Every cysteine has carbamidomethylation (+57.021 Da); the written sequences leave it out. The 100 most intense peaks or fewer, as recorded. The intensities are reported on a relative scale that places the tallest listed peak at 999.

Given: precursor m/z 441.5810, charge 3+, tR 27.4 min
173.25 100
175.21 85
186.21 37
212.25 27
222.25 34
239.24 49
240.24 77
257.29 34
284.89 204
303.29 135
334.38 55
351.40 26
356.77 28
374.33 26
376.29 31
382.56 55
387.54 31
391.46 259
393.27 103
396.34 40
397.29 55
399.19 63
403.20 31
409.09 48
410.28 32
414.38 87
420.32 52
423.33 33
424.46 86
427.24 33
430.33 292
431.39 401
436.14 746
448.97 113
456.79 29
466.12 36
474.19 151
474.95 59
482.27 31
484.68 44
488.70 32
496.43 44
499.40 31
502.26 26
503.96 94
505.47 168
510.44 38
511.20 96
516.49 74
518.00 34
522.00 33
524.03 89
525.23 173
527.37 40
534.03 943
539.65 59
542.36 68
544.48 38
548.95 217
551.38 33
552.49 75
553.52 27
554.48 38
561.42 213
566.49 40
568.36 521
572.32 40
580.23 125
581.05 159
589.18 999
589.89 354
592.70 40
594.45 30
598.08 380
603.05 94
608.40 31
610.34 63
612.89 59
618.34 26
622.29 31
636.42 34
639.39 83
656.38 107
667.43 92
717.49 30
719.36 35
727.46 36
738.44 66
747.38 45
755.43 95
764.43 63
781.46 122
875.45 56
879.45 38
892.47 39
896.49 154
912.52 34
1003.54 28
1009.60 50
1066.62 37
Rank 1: KQGLDNVHKQR
Reliability: 0.99
Mods: none | Elemental formula: C55H95N21O17 | Monoisotopic mass: 1321.7215 Da | Error: -0.2 ppm | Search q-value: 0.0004 | Precursor neutral mass: 1321.721 Da | Stretches of unproven order: none
Peak annotations: 534.03 = y9++, 568.36 = y4, 431.39 = y3, 598.08 = y10++, 391.46 = y6++, 284.89 = y4++, 505.47 = y8++, 896.49 = y7, 303.29 = y2, 781.46 = y6, 448.97 = y7++, 656.38 = b6, 511.20 = b9++, 755.43 = b7, 667.43 = y5, 414.38 = y3-NH3, 175.21 = y1, 639.39 = b6-NH3, 542.36 = b5, 334.38 = y5++, 1009.60 = y8, 892.47 = b8, 1066.62 = y9, 257.29 = b2, 427.24 = b4, 551.38 = y4-NH3

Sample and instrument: Sampled organism(s): Pogona vitticeps. Tissue homogenized in RIPA buffer with protease inhibitors, trypsin digestion, nanoLC C18 60 min gradient, Orbitrap Fusion Lumos positive DDA, HCD with ion-trap MS2, label-free quantification, Mascot search. Proteins were cut into peptides with trypsin. The experiment used Orbitrap Fusion Lumos as its mass spectrometer. Fragment tolerance: 0.5 m/z.